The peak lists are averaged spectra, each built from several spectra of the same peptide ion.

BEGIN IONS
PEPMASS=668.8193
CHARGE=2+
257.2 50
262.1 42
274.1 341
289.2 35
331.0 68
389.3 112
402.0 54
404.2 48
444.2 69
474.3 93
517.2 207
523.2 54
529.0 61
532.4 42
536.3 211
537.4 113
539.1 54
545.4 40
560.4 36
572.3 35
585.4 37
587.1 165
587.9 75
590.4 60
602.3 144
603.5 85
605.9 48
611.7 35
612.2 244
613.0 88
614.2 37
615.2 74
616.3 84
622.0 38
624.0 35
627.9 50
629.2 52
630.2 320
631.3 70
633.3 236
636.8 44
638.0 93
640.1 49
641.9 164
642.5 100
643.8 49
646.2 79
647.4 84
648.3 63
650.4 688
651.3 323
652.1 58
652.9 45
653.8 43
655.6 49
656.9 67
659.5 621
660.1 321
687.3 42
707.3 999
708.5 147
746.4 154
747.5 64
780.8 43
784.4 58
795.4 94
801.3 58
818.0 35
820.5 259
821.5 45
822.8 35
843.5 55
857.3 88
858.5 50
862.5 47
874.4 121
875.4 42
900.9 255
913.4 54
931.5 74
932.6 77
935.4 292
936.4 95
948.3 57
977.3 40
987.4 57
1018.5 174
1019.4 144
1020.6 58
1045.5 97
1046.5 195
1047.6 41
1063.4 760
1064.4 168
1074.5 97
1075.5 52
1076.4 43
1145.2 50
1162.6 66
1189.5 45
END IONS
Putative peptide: IC(cam)QDIGNFDVR
Probability correct: 99%
Share of listed intensity explained: 53%
Protein match: U1 snRNP-associated protein usp107 (usp107, Q8WZK0)
Organism: Schizosaccharomyces pombe
Residues the ladder does not order: I1-Q3, D9-V10
Identified fragments:
389.3: y3
536.3: y4
650.4: y5
707.3: y6
820.5: y7
935.4: y8
517.2: b4
630.2: b5
687.3: b6
801.3: b7
948.3: b8
1162.6: b10
633.3: y5-NH3
602.3: a5
274.1: y2 or b2
612.2: b5-H2O or y10++
1046.5: y9-NH3 or b9-NH3
1063.4: y9 or b9
659.5: p-H2O++
631.3: b5 iso1
651.3: y5 iso1
821.5: y7 iso1
936.4: y8 iso1

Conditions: Sample: Schizosaccharomyces pombe. The fragmentation method was CID. The fragment scans are low resolution (about ±0.5 m/z).